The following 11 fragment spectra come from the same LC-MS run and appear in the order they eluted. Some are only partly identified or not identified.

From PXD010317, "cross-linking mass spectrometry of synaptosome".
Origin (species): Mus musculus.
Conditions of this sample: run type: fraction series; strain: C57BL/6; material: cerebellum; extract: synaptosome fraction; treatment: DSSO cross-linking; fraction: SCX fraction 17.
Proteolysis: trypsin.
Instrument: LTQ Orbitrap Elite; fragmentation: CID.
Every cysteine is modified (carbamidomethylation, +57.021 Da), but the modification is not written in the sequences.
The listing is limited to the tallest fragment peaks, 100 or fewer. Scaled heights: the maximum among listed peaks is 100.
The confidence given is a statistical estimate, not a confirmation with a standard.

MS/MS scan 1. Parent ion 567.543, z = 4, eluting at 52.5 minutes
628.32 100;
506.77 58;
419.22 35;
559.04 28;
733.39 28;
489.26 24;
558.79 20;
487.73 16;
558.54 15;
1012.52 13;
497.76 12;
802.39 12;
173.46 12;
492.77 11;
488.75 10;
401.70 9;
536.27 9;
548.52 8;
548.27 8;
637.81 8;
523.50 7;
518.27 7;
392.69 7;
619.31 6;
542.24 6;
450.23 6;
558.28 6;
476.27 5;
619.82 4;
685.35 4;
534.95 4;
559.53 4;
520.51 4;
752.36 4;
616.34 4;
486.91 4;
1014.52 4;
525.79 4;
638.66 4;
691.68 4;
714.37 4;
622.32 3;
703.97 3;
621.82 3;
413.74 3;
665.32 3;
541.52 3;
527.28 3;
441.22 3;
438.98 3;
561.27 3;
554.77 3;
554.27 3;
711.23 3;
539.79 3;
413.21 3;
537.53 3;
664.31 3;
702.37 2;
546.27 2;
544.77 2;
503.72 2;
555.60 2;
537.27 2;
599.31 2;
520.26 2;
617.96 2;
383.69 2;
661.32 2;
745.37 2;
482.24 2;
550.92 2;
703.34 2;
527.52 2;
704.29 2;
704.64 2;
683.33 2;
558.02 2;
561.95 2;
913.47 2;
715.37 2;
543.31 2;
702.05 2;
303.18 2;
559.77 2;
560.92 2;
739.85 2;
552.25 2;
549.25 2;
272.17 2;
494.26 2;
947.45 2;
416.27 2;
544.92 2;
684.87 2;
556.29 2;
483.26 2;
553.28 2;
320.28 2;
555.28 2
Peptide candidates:
  VRMGPSSSPIPSPSPSPTDSKR (0.90)
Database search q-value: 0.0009
Observed mass: 2266.143 Da
Peak labels:
m/z 392.69: b8-H2O 2+
m/z 401.70: b8 2+
m/z 419.22: y12 3+
m/z 441.22: b9-H2O 2+
m/z 450.23: b9 2+
m/z 489.26: y14 3+
m/z 497.76: b10-H2O 2+
m/z 506.77: b10 2+
m/z 518.27: y15 3+
m/z 527.28: y10-H2O 2+
m/z 536.27: y10 2+
m/z 555.28: b11 2+
m/z 619.31: y12-H2O 2+
m/z 628.32: b6
m/z 684.87: y13 2+
m/z 715.37: b7
m/z 733.39: y14 2+
m/z 802.39: b8
m/z 1012.52: b10

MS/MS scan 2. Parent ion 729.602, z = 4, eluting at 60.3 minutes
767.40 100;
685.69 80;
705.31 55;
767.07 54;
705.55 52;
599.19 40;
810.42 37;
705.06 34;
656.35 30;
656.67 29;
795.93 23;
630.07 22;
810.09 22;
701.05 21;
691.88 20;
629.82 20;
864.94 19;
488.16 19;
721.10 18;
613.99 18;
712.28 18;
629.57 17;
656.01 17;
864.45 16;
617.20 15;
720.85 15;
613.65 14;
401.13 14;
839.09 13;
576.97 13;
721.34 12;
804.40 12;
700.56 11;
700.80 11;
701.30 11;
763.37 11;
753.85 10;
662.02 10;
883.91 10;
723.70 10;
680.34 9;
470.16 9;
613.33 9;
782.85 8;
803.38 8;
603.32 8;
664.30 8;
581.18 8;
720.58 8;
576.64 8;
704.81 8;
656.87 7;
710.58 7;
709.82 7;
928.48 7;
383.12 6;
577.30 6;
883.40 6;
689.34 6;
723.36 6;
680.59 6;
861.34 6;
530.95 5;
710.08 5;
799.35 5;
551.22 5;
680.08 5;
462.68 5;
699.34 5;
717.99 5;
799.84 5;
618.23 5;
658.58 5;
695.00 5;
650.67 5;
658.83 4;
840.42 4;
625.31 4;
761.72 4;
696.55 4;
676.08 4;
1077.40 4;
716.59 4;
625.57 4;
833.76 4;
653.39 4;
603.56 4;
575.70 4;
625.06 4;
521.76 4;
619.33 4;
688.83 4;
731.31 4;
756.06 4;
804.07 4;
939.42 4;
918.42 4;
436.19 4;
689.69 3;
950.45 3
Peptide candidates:
  (pyro)-QSSDSELMAQQHHAASTGLASAAGPARPR (0.90)
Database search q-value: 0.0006
Observed mass: 2914.379 Da
Peak labels:
m/z 383.12: b4-H2O
m/z 401.13: b4
m/z 470.16: b5-H2O
m/z 488.16: b5
m/z 530.95: y17 3+
m/z 576.64: y18 3+
m/z 576.97: y18 3+ iso1
m/z 599.19: b6-H2O
m/z 617.20: b6
m/z 619.33: y19 3+
m/z 653.39: y6
m/z 662.02: y20 3+
m/z 685.69: y21 3+
m/z 691.88: y15 2+
m/z 712.28: b7-H2O
m/z 767.07: y23 3+
m/z 767.40: y23 3+ iso1
m/z 795.93: y17 2+
m/z 810.09: y24 3+
m/z 810.42: y24 3+ iso1
m/z 839.09: y25 3+
m/z 861.34: b8
m/z 864.45: y18 2+
m/z 928.48: y19 2+

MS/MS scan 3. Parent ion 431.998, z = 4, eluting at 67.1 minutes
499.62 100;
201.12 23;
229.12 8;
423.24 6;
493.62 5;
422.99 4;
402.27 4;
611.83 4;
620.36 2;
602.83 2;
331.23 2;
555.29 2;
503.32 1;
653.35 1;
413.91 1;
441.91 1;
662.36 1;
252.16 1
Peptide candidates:
  DITRPSRPADLTALAK (0.90)
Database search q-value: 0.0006
Observed mass: 1723.963 Da
Peak labels:
m/z 201.12: a2
m/z 229.12: b2
m/z 252.16: y5 2+
m/z 331.23: y3
m/z 402.27: y4
m/z 413.91: y12 3+
m/z 441.91: b12 3+
m/z 499.62: y14 3+
m/z 503.32: y5
m/z 555.29: b10 2+
m/z 602.83: b11-H2O 2+
m/z 611.83: b11 2+
m/z 620.36: y12 2+
m/z 653.35: b12-H2O 2+
m/z 662.36: b12 2+

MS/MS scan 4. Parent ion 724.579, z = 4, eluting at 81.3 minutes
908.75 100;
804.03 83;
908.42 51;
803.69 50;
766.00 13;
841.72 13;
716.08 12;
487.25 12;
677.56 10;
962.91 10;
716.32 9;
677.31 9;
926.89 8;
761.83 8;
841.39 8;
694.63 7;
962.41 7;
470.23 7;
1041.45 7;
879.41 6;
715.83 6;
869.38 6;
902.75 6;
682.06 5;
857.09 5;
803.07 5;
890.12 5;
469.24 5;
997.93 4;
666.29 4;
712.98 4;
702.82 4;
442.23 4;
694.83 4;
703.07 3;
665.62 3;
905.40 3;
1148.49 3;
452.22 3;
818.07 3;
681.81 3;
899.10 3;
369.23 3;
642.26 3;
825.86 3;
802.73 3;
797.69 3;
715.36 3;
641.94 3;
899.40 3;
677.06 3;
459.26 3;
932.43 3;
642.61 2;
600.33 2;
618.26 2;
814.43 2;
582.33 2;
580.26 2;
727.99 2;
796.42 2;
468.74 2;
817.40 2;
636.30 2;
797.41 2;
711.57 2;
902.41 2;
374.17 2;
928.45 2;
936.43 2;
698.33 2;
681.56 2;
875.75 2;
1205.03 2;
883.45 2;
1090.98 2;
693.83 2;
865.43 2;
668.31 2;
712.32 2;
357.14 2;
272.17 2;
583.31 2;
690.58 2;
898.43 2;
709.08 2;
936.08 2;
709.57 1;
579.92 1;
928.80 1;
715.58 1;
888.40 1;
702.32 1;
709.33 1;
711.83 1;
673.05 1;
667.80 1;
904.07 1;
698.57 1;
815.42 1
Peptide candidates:
  TASNIIDVSAADSQGMEQHEYMDRAR (0.99)
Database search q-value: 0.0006
Observed mass: 2894.287 Da
Peak labels:
m/z 357.14: b4-NH3
m/z 374.17: b4
m/z 459.26: a5
m/z 469.24: b5-H2O
m/z 470.23: b5-NH3
m/z 487.25: b5
m/z 579.92: y14 3+
m/z 580.26: y14 3+ iso1
m/z 582.33: b6-H2O
m/z 583.31: b6-NH3
m/z 600.33: b6
m/z 618.26: y15 3+
m/z 641.94: y16 3+
m/z 665.62: y17 3+
m/z 667.80: y10 2+
m/z 681.56: y24 4+
m/z 681.81: y24 4+ iso1
m/z 682.06: y24 4+ iso2
m/z 694.63: y18 3+
m/z 715.36: b7
m/z 761.83: y12 2+
m/z 766.00: y20 3+
m/z 796.42: b8-H2O
m/z 797.41: b8-NH3
m/z 803.69: y21 3+
m/z 804.03: y21 3+ iso1
m/z 814.43: b8
m/z 825.86: y13 2+
m/z 841.39: y22 3+
m/z 841.72: y22 3+ iso1
m/z 869.38: y14 2+
m/z 879.41: y23 3+
m/z 908.42: y24 3+
m/z 908.75: y24 3+ iso1
m/z 926.89: y15 2+
m/z 962.41: y16 2+
m/z 962.91: y16 2+ iso1
m/z 997.93: y17 2+
m/z 1041.45: y18 2+
m/z 1090.98: y19 2+
m/z 1148.49: y20 2+
m/z 1205.03: y21 2+

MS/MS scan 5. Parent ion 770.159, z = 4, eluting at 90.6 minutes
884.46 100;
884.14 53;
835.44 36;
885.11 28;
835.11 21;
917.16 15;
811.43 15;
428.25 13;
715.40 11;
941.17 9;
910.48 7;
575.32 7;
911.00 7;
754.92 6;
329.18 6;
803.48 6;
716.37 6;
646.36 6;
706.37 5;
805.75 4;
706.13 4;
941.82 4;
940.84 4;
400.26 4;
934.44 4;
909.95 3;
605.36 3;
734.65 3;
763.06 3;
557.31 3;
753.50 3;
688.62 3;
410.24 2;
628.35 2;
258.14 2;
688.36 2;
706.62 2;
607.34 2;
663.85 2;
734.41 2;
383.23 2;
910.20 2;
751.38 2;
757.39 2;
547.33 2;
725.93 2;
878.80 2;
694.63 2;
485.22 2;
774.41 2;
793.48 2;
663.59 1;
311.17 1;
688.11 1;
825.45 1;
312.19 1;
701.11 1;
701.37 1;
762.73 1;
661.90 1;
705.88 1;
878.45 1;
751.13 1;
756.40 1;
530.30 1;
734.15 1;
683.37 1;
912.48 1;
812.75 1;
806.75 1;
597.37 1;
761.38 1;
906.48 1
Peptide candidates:
  SGLAVFAQCPQVPASQNEQRPLLPASRR (0.90)
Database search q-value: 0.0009
Observed mass: 3076.607 Da
Peak labels:
m/z 258.14: b3
m/z 311.17: b4-H2O
m/z 329.18: b4
m/z 400.26: a5
m/z 410.24: b5-H2O
m/z 428.25: b5
m/z 485.22: CPQV internal
m/z 557.31: b6-H2O
m/z 575.32: b6
m/z 597.37: y10 2+
m/z 607.34: y16 3+
m/z 628.35: b7-H2O
m/z 646.36: b7
m/z 705.88: y25 4+
m/z 715.40: y19 3+
m/z 734.15: y26 4+
m/z 756.40: b8-H2O
m/z 757.39: b8-NH3
m/z 774.41: b8
m/z 811.43: y21 3+
m/z 835.11: y22 3+
m/z 835.44: y22 3+ iso1
m/z 884.14: y23 3+
m/z 884.46: y23 3+ iso1
m/z 917.16: y24 3+
m/z 934.44: b9
m/z 940.84: y25 3+
m/z 941.17: y25 3+ iso1

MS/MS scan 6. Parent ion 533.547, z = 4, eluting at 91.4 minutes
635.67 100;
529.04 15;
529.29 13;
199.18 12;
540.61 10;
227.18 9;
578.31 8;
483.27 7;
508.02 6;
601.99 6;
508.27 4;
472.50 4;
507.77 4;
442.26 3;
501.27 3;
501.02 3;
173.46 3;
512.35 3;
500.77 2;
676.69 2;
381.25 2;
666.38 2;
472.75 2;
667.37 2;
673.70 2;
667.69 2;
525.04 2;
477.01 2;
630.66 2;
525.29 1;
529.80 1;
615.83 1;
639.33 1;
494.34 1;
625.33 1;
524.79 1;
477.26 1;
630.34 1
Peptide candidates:
  LITAIGDVVNHDPAVGDRLR (0.90)
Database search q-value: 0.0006
Observed mass: 2130.159 Da
Peak labels:
m/z 199.18: a2
m/z 227.18: b2
m/z 381.25: b4-H2O
m/z 442.26: y8 2+
m/z 477.01: y18 4+
m/z 477.26: y18 4+ iso1
m/z 483.27: y13 3+
m/z 494.34: b5-H2O
m/z 512.35: b5
m/z 529.04: precursor-H2O 4+
m/z 529.29: precursor-NH3 4+
m/z 540.61: y15 3+
m/z 578.31: y16 3+
m/z 601.99: y17 3+
m/z 615.83: b12-H2O 2+
m/z 625.33: y11 2+
m/z 635.67: y18 3+
m/z 666.38: b7-H2O

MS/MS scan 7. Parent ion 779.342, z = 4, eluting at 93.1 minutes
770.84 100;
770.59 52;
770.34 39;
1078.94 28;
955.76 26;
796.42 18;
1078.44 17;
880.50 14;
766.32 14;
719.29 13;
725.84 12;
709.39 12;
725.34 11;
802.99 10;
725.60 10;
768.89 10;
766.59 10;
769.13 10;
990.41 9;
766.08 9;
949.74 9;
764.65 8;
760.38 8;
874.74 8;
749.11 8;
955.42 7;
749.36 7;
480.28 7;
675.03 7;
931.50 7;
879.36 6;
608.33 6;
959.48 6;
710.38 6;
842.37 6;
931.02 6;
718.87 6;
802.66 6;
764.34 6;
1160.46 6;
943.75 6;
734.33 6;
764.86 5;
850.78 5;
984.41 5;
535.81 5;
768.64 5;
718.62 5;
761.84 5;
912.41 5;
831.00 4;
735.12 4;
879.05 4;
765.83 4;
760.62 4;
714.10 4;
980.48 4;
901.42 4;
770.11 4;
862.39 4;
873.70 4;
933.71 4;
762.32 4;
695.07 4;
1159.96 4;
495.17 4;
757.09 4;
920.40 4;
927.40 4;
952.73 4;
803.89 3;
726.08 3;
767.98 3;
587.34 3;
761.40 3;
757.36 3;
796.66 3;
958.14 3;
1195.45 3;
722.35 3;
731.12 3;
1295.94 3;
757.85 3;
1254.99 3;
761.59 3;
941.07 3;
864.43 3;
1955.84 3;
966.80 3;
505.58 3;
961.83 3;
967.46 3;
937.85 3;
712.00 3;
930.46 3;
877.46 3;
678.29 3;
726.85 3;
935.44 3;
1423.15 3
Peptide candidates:
  SYEDPYCDDRVHFPASTDYSTQYGLK (0.90)
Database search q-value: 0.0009
Observed mass: 3113.339 Da
Peak labels:
m/z 480.28: y4
m/z 495.17: b4
m/z 608.33: y5
m/z 709.39: y6
m/z 719.29: b18 3+
m/z 796.42: y7
m/z 802.66: b20 3+
m/z 802.99: b20 3+ iso1
m/z 912.41: y23 3+
m/z 955.42: y24 3+
m/z 959.48: y8
m/z 1078.44: b18 2+
m/z 1078.94: b18 2+ iso1
m/z 1159.96: b19 2+
m/z 1160.46: b19 2+ iso1

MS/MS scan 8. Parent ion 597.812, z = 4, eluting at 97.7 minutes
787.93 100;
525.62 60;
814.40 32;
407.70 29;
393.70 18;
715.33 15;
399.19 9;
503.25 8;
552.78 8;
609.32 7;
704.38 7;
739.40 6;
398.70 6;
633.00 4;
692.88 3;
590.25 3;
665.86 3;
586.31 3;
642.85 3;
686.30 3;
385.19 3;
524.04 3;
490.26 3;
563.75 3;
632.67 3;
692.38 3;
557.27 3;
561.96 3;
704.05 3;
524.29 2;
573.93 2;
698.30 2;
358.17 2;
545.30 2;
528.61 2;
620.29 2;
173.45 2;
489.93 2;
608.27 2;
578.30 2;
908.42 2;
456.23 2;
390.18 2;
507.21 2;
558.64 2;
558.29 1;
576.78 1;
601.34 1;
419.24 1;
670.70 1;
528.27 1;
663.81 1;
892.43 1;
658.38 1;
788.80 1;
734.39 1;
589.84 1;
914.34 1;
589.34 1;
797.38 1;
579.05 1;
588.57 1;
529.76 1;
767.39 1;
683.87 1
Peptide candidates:
  VKEDENVPFLLVGNKSDLEDK (0.90)
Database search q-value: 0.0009
Observed mass: 2387.219 Da
Peak labels:
m/z 358.17: b6 2+
m/z 398.70: b7-H2O 2+
m/z 399.19: b7-NH3 2+
m/z 407.70: b7 2+
m/z 456.23: b8 2+
m/z 503.25: y9 2+
m/z 525.62: y14 3+
m/z 529.76: b9 2+
m/z 552.78: y10 2+
m/z 558.64: y15 3+
m/z 586.31: b10 2+
m/z 609.32: y11 2+
m/z 642.85: b11 2+
m/z 665.86: y12 2+
m/z 683.87: b12-NH3 2+
m/z 692.38: b12 2+
m/z 692.88: b12 2+ iso1
m/z 698.30: b6-NH3
m/z 715.33: b6
m/z 739.40: y13 2+
m/z 787.93: y14 2+
m/z 814.40: b7

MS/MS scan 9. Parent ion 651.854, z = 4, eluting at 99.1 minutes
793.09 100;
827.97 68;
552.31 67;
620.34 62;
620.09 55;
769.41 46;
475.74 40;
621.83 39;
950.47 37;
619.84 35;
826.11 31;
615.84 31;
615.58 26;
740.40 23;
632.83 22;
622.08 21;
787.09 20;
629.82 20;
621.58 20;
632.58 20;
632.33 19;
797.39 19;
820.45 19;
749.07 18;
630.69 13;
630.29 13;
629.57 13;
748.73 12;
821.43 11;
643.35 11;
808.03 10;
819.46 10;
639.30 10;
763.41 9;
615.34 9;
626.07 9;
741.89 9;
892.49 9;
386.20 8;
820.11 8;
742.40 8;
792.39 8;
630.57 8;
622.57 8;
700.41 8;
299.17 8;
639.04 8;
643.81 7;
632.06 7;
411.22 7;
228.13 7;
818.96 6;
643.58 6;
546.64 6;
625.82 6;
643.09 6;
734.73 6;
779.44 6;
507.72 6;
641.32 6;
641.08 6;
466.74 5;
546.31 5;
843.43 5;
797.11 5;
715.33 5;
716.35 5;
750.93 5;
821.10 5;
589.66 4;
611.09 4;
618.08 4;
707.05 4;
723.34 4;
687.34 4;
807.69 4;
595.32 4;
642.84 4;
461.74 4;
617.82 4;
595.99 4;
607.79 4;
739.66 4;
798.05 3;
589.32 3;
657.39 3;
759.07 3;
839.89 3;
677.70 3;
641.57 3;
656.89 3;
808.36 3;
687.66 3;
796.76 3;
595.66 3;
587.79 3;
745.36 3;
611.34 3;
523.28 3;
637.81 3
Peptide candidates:
  GAVASGHLQEPGTSVQTALLNRLER (0.90)
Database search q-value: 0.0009
Observed mass: 2603.387 Da
Peak labels:
m/z 228.13: b3
m/z 299.17: b4
m/z 386.20: b5
m/z 411.22: b9 2+
m/z 466.74: b10-H2O 2+
m/z 475.74: b10 2+
m/z 552.31: y15 3+
m/z 619.84: y23 4+
m/z 620.09: y23 4+ iso1
m/z 620.34: y23 4+ iso2
m/z 637.81: b14-H2O 2+
m/z 656.89: y11 2+
m/z 657.39: y11 2+ iso1
m/z 700.41: y12 2+
m/z 740.40: y20 3+
m/z 750.93: y13 2+
m/z 769.41: y21 3+
m/z 779.44: y14 2+
m/z 793.09: y22 3+
m/z 818.96: y15-H2O 2+
m/z 819.46: y15-NH3 2+
m/z 821.43: b9
m/z 826.11: y23 3+
m/z 827.97: y15 2+
m/z 892.49: y16 2+
m/z 950.47: b10

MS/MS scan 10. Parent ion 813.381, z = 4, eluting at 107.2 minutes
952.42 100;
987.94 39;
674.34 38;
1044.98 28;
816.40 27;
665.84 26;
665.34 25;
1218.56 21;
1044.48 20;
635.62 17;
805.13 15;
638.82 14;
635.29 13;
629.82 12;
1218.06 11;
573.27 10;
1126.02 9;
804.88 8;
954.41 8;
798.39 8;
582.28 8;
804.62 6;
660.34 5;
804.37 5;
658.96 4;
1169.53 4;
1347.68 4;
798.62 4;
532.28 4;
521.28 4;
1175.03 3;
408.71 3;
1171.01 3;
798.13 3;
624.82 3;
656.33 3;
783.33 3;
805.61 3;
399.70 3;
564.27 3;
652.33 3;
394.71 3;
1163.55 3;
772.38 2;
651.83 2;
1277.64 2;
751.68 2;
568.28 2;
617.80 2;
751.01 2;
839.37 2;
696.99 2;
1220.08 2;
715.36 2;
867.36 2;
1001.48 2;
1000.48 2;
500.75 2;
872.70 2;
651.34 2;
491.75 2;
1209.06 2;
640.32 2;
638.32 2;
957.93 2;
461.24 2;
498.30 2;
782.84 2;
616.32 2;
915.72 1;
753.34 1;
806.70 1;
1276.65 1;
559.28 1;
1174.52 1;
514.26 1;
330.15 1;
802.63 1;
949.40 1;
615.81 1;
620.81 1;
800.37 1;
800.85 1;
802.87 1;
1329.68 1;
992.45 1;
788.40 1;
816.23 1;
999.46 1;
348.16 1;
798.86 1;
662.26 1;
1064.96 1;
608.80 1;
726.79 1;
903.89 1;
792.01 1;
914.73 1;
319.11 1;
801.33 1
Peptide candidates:
  LREVCGTPSYLAPEIIQCSMDDGHPGYGK (0.90)
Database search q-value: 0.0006
Observed mass: 3249.495 Da
Peak labels:
m/z 319.11: CGT internal
m/z 330.15: PSY-H2O internal
m/z 348.16: PSY internal
m/z 399.70: b7-H2O 2+
m/z 408.71: b7 2+
m/z 461.24: PSYL internal
m/z 491.75: b9-H2O 2+
m/z 498.30: b4
m/z 500.75: b9 2+
m/z 521.28: y5
m/z 532.28: PSYLA internal
m/z 573.27: b10-H2O 2+
m/z 582.28: b10 2+
m/z 629.82: b11-H2O 2+
m/z 635.29: y17 3+
m/z 635.62: y17 3+ iso1
m/z 638.82: b11 2+
m/z 640.32: b5-H2O
m/z 658.96: y18 3+
m/z 662.26: y12 2+
m/z 665.34: b12-H2O 2+
m/z 665.84: b12-H2O 2+ iso1
m/z 674.34: b12 2+
m/z 715.36: b6
m/z 751.01: y20 3+
m/z 782.84: y14 2+
m/z 798.39: b7-H2O
m/z 816.40: b7
m/z 839.37: y15 2+
m/z 903.89: y16 2+
m/z 952.42: y17 2+
m/z 987.94: y18 2+
m/z 1000.48: b9
m/z 1001.48: b9 iso1
m/z 1044.48: y19 2+
m/z 1044.98: y19 2+ iso1
m/z 1126.02: y20 2+
m/z 1163.55: b10
m/z 1169.53: y21 2+
m/z 1209.06: y22-H2O 2+
m/z 1218.06: y22 2+
m/z 1218.56: y22 2+ iso1
m/z 1276.65: b11
m/z 1329.68: b12-H2O
m/z 1347.68: b12

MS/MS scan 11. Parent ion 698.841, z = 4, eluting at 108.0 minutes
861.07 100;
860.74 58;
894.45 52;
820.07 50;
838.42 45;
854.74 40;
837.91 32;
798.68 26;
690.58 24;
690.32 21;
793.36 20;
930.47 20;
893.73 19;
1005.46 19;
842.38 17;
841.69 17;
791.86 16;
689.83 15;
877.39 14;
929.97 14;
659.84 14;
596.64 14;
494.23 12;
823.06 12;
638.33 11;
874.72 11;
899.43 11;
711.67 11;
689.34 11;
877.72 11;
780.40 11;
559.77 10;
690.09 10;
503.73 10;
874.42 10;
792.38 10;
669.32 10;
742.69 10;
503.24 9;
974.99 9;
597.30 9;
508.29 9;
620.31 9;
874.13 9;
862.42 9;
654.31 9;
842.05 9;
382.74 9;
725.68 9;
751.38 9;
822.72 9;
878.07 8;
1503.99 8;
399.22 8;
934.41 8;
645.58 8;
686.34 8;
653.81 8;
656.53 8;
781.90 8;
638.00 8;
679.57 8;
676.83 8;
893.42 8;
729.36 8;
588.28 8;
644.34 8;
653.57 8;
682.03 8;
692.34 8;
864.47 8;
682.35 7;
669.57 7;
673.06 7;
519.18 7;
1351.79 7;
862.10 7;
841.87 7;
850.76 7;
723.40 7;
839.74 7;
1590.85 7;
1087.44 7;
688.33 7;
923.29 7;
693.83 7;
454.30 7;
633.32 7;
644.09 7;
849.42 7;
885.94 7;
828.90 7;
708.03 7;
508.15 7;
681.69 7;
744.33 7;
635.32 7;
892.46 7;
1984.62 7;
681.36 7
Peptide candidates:
  VIDFDENTALDDTEEGSFRQLHLK (0.60)
Observed mass: 2791.335 Da
Peak labels:
m/z 596.64: y15 3+
m/z 620.31: y16 3+
m/z 780.40: y13 2+
m/z 828.90: y14-H2O 2+
m/z 837.91: y14 2+
m/z 860.74: y22 3+
m/z 861.07: y22 3+ iso1
m/z 885.94: y15-NH3 2+
m/z 894.45: y15 2+
m/z 929.97: y16 2+
m/z 930.47: y16 2+ iso1
m/z 934.41: b8
m/z 1005.46: b9